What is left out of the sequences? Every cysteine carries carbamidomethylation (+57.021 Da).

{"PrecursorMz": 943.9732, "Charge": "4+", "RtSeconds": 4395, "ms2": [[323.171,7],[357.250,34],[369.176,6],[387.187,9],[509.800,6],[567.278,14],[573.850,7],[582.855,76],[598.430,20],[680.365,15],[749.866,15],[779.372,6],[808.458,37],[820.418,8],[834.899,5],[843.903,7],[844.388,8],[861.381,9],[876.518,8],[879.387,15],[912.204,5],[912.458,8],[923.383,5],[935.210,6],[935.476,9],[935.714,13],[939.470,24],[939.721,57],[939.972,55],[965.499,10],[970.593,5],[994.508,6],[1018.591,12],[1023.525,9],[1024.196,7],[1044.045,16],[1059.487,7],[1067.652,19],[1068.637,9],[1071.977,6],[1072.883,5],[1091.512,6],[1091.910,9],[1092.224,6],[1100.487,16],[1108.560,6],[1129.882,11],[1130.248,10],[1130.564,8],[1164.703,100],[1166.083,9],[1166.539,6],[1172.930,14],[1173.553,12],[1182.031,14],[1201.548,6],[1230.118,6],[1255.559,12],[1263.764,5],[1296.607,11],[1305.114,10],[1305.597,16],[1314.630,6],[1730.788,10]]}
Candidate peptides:
  EKENGFSSPPQIKDEPEDDGYFVPPKEDIKPLK [99%]
PTMs: none
Formula: C170H258N40O57
Bonds covered: 18 of 32
Protein match: DNA topoisomerase 1 (TOP1, P11387)
Location: 105-137
Organism: Homo sapiens
Observed mass: 3771.864 Da
Order not shown by the fragments: E1-E3, N4-F6, P9-Q11, P16-D19, K26-D28, I29-K30, P31-K33
Assignments: 323.171 -> int PPQ, 357.250 -> y(3), 369.176 -> b(3)-H2O, 387.187 -> b(3), 567.278 -> int PPKED, 573.850 -> y(10)-H2O 2+, 582.855 -> y(10) 2+, 598.430 -> y(5), 680.365 -> int PPKEDI, 779.372 -> b(14) 2+, 820.418 -> y(21) 3+, 834.899 -> b(15)-H2O 2+, 843.903 -> b(15) 2+, 861.381 -> b(8)-H2O, 879.387 -> b(8), 939.470 -> precursor-H2O 4+, 939.721 -> precursor-NH3 4+, 939.972 -> precursor-NH3 4+ iso1, 965.499 -> y(25) 3+, 970.593 -> y(8), 994.508 -> y(26) 3+, 1023.525 -> y(27) 3+, 1044.045 -> y(18) 2+, 1067.652 -> y(9), 1071.977 -> b(19) 2+, 1100.487 -> b(20) 2+, 1108.560 -> y(19) 2+, 1164.703 -> y(10), 1166.083 -> y(20) 2+, 1173.553 -> a(11), 1182.031 -> b(21) 2+, 1201.548 -> b(11), 1230.118 -> y(21) 2+, 1255.559 -> b(22) 2+, 1263.764 -> y(11), 1296.607 -> b(12)-H2O, 1314.630 -> b(12)

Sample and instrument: The sample was prepared from Homo sapiens. Sample details: treatment: SP1 motif DNA; method: label-free; reduction/alkylation: TCEP and MMTS. The protease here was trypsin. These are HCD spectra.